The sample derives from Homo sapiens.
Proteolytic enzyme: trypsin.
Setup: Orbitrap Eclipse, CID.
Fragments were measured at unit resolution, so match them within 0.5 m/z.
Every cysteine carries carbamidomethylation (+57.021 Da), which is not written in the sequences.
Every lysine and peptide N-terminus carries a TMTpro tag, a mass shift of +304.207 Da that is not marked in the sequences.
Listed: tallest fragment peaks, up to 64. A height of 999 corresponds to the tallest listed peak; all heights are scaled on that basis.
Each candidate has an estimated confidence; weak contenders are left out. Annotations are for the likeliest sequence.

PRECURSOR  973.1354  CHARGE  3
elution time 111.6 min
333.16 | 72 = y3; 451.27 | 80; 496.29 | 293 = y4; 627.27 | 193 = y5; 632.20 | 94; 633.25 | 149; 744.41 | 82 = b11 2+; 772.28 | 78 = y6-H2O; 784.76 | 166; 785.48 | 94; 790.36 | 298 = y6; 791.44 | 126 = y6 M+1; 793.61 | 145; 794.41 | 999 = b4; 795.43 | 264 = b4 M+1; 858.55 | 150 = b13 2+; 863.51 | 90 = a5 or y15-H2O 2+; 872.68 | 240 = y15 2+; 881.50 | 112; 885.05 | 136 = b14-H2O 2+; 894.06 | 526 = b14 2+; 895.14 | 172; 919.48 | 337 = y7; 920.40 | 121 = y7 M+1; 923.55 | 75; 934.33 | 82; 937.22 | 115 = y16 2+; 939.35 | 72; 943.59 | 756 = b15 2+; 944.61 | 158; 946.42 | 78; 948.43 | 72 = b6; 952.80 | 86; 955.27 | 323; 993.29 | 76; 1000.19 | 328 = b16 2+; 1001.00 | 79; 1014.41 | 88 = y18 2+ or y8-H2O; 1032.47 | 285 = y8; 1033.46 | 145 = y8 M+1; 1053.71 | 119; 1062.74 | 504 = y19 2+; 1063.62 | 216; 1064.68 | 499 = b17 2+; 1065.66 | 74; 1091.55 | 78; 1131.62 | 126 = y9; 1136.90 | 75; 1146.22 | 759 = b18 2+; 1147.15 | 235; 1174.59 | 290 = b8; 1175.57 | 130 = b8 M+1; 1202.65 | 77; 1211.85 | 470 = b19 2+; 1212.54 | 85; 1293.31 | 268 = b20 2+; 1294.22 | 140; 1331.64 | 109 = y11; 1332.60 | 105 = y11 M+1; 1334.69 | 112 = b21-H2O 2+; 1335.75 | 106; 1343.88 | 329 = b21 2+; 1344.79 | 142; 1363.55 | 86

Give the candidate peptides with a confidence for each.
WSSEPGPEPDTVEAVIEYMYTGR
Posterior probability: 99%

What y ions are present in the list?
y3, y4, y5, y6, y7, y8, y9, y11, y15, y16 and y19.